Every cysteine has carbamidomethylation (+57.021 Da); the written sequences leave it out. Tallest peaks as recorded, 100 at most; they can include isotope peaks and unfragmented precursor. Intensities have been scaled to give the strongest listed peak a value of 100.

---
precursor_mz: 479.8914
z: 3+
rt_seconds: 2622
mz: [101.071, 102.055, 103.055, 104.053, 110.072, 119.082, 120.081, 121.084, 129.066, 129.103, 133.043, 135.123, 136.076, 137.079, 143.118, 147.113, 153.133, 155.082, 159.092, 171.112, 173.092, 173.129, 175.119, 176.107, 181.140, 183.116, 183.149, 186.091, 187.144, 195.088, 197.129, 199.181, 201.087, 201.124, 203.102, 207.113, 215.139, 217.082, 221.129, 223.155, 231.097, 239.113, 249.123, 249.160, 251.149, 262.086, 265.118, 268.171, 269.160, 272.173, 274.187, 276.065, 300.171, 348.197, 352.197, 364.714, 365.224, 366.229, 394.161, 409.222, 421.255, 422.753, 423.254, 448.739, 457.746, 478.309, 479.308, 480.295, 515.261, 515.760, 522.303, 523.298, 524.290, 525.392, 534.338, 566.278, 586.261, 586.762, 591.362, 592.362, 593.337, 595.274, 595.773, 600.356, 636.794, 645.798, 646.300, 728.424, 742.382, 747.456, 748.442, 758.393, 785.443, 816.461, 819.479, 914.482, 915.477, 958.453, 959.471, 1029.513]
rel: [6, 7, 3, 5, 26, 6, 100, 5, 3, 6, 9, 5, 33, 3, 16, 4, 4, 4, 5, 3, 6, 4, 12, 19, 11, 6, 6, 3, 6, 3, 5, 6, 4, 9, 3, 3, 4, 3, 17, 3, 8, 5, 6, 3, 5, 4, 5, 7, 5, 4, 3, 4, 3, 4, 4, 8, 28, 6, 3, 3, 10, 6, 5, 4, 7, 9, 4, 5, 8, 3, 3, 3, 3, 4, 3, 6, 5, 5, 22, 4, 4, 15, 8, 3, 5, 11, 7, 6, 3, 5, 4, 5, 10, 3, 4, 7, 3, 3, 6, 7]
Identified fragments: 175.119 (y1+) | 274.187 (y2+) | 421.255 (y3+) | 534.338 (y4+) | 591.362 (y5+) | 728.424 (y6+) | 364.714 (y6++) | 785.443 (y7+) | 914.482 (y8+) | 457.746 (y8++) | 1029.513 (y9+) | 515.261 (y9++) | 595.274 (y10++) | 645.798 (y11++) | 249.123 (b2+) | 448.739 (y8-H2O++) | 586.762 (y10-NH3++) | 636.794 (y11-H2O++) | 221.129 (a2+) | 143.118 (GI-CO internal) | 171.112 (GI internal) | 195.088 (GH internal) | 262.086 (TC internal) | 276.065 (CD internal) | 102.055 (immonium E) | 110.072 (immonium H) | 120.081 (immonium F) | 133.043 (immonium C(cam)) | 121.084 (immonium F isotope) | 515.760 (y9++ isotope) | 592.362 (y5+ isotope) | 595.773 (y10++ isotope) | 646.300 (y11++ isotope) | 915.477 (y8+ isotope)
Top hit: FTCDEGHGIFVR
Certainty: 99%
PTMs: only the fixed ones; Calculated mass: 1436.6507 Da; Share of listed intensity explained: 50%; Bond coverage: 11 of 11; Observed mass: 1436.652 Da

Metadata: The sample comes from Homo sapiens. Recorded for this sample: run type: fraction series; material: primary fibroblasts, quiescent; genotype: mixed 1:1: Atg5 knockout and wild type with vector; method: SILAC 13C6 Arg/Lys heavy (wild type) vs light (Atg5-/-), high-pH fractionation, Q Exactive; silac mix: heavy wild type plus vector, light Atg5-/-; fraction: fraction 4. How were the ions fragmented? By HCD.